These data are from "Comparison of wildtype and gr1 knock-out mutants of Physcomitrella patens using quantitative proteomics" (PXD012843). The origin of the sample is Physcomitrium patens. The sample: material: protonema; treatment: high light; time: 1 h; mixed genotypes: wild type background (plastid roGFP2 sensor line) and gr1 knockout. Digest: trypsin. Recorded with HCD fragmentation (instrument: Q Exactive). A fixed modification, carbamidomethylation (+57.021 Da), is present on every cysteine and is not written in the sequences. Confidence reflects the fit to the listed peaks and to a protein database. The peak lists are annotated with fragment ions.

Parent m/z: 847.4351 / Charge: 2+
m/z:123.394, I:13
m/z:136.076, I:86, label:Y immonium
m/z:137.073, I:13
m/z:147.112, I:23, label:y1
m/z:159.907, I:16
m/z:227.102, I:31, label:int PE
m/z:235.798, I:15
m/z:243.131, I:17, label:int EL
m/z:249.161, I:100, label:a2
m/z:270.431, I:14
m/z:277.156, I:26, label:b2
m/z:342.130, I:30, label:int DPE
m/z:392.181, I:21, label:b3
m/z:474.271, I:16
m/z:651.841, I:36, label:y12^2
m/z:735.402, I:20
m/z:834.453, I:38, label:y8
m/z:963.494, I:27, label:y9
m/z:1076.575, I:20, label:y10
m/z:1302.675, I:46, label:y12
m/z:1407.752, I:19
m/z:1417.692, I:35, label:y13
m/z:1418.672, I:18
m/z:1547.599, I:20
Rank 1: YIDPELEVDSLSSVK (confidence 0.99)
Monoisotopic mass: 1692.8458 Da | Precursor mass error: +5.8 ppm | Intensity explained: 77% | Cleavages seen: 6 of 14 | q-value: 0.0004 | Protein match: Transmembrane protein 33 homolog (LOC112284949, A0A2K1KB27) | Position in protein: 55-69 | Species: Physcomitrium patens | Neutral mass: 1692.856 Da